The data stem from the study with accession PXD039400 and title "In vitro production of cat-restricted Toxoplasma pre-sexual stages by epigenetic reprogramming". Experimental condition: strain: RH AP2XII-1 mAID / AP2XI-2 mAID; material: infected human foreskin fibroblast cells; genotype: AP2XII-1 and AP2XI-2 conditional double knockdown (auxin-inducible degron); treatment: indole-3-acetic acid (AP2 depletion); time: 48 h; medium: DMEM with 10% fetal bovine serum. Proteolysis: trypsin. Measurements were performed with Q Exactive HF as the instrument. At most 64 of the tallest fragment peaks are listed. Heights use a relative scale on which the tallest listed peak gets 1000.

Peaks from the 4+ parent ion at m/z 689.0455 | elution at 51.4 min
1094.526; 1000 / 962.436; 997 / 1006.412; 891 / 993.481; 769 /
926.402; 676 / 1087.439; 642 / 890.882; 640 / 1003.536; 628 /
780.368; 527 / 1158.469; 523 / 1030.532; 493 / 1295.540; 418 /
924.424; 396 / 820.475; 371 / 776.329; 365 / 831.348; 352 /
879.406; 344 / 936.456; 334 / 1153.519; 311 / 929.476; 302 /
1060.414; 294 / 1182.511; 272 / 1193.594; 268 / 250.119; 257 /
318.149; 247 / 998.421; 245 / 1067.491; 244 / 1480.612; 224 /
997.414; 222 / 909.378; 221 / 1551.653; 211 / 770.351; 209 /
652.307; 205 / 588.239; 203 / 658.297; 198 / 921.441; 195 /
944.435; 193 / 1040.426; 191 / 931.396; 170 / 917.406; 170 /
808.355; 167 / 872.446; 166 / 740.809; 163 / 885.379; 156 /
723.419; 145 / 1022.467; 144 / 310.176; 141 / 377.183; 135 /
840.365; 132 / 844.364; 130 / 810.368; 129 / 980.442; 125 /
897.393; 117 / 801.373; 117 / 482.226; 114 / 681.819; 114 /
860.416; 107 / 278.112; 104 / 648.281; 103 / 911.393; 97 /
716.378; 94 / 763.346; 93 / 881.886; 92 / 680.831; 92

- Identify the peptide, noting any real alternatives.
  NYVTTYC[Carbamidomethyl]ATQAGQHASDDC[Carbamidomethyl]KGDYK
Chance of being right: 99%

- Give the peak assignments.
  1006.412 (y_18^2+), 926.402 (y_17^2+), 1087.439 (y_9), 890.882 (y_16^2+), 1158.469 (y_10), 1295.540 (y_11), 776.329 (y_14^2+), 831.348 (y_15-H2O^2+), 250.119 (a_2), 1480.612 (y_13), 997.414 (y_18-H2O^2+), 1551.653 (y_14), 770.351 (y_6), 740.809 (y_13^2+), 885.379 (y_7), 310.176 (y_2), 377.183 (b_3), 840.365 (y_15^2+), 482.226 (y_4), 278.112 (b_2)

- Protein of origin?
  SRS54 (BN1205_100870, B6K9M8, Toxoplasma gondii), residues 266 to 289.

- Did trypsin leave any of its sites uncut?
  Missed sites: 1, after K20.